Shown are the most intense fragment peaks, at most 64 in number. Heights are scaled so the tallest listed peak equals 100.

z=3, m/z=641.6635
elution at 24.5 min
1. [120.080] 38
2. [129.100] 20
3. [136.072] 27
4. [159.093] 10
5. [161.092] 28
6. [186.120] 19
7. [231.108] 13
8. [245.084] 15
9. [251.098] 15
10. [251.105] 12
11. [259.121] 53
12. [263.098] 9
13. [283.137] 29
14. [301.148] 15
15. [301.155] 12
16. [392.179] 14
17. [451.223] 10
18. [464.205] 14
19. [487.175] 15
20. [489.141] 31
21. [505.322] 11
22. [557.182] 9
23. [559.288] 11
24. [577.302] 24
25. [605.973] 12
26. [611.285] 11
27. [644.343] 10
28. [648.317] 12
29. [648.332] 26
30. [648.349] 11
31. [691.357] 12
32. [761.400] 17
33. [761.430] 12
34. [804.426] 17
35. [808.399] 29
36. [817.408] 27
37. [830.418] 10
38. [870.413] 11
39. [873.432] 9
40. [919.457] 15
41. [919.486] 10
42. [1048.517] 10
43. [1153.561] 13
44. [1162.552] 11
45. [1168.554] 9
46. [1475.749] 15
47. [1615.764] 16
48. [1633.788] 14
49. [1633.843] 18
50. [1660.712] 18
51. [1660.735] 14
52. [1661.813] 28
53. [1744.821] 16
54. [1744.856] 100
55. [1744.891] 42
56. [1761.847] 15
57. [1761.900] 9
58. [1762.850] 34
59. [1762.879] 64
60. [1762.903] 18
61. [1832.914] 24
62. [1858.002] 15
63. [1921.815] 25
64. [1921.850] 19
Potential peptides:
  GKDYIALNEDLRSWTAA, 0.50
  GKDYLALNEDLRSWTAA, 0.45
Precursor neutral mass: 1921.969 Da
Fragment assignments (top candidate): 1744.856 b15-H2O; 1762.879 b15; 283.137 b3-H2O; 1661.813 b14; 161.092 y2; 648.332 b6; 577.302 b5; 186.120 b2; 1633.843 a14; 804.426 y7; 1475.749 b13; 919.457 y8; 301.148 b3; 464.205 b4; 392.179 internal DYI; 761.430 b7; 691.357 y6; 1162.552 y10; 559.288 b5-H2O; 1048.517 y9; 451.223 y8-H2O++; 159.093 immonium W; 873.432 b15-NH3++

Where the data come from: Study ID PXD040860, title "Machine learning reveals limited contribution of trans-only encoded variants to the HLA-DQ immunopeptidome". The sample was prepared from Homo sapiens. Sample details: run type: fraction series; strain: IHW09061; material: HLA-homozygous B lymphoblastoid cells; medium: RPMI with 15% fetal bovine serum and sodium pyruvate; extract: HLA-DQ-bound peptides (SPVL3 antibody affinity eluate); fraction: RP-HPLC fraction 23. No protease digestion was performed before the peptides were measured. For these measurements the instrument was TripleTOF 5600.